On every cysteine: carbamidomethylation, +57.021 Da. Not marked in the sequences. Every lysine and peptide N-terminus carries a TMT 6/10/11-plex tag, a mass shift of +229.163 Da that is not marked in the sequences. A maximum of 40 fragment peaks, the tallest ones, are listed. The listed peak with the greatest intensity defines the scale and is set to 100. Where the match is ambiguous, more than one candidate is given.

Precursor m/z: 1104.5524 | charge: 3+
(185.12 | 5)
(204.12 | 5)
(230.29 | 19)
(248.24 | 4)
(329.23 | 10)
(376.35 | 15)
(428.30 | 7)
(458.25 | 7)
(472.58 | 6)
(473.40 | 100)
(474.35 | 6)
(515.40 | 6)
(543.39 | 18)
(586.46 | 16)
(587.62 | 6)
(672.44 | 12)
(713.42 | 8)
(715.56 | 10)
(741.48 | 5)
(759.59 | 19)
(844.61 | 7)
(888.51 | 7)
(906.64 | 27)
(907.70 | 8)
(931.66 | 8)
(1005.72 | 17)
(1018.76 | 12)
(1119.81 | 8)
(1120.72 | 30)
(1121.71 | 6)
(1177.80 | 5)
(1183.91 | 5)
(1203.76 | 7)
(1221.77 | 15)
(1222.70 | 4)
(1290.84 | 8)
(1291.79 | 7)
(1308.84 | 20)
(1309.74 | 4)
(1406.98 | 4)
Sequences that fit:
1) VVDESFVDTSPTGPSSADATTSSEELPK	99%
Modified residues: only the fixed ones | Formula: C136[13C]8H229N31[15N]2O55 | Mass error: +0.2 ppm | Protein: DNA-directed RNA polymerase III subunit RPC8 (POLR3H, Q9Y535) | Measured neutral mass: 3310.635 Da | Order not fixed by the main ion series: P11-A17, D18-T20
Explained peaks: 329.23: b1+ | 376.35: y1+ | 428.30: b2+ | 473.40: y2+ | 474.35: y2+ 13C | 515.40: a3+ | 543.39: b3+ | 586.46: y3+ | 587.62: y3+ 13C | 672.44: b4+ | 715.56: y4+ | 741.48: b5-H2O+ | 759.59: b5+ | 844.61: y5+ | 888.51: b6-H2O+ | 906.64: b6+ | 907.70: b6+ 13C | 931.66: y6+ | 1005.72: b7+ | 1018.76: y7+ | 1119.81: y8+ | 1120.72: b8+ | 1121.71: b8+ 13C | 1221.77: b9+ | 1222.70: b9+ 13C | 1308.84: b10+ | 1309.74: b10+ 13C | 1406.98: y11+

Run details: Sample source (organism): Homo sapiens. The digest was prepared with trypsin. Instrument: Orbitrap Fusion, HCD. Fragment tolerance: 0.5 m/z.